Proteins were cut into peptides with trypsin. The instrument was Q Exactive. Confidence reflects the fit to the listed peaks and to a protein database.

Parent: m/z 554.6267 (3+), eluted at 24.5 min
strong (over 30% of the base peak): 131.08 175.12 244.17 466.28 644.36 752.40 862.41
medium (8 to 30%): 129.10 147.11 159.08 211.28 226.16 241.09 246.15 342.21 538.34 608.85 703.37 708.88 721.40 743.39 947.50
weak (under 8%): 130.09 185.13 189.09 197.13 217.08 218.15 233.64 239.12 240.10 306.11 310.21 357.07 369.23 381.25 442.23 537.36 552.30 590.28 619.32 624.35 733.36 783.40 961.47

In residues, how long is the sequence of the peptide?
Number of residues: 16.

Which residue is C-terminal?
R (arginine).

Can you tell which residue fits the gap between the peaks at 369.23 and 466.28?
They sit 97.05 apart, and that matches proline (P) (residue mass 97.05).

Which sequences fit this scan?
SASEALRPEPGTPPPR
Est. probability: 0.99

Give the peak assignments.
131.08 is a2; 159.08 is b2; 175.12 is y1; 185.13 is internal AL; 189.09 is internal SE-28; 217.08 is internal SE; 233.64 is y4^2+; 369.23 is y3; 466.28 is y4; 590.28 is b12-17^2+; 608.85 is y11^2+; 624.35 is y6; 644.36 is y12^2+; 708.88 is y13^2+; 721.40 is y7; 743.39 is y14-18^2+; 752.40 is y14^2+; 947.50 is y9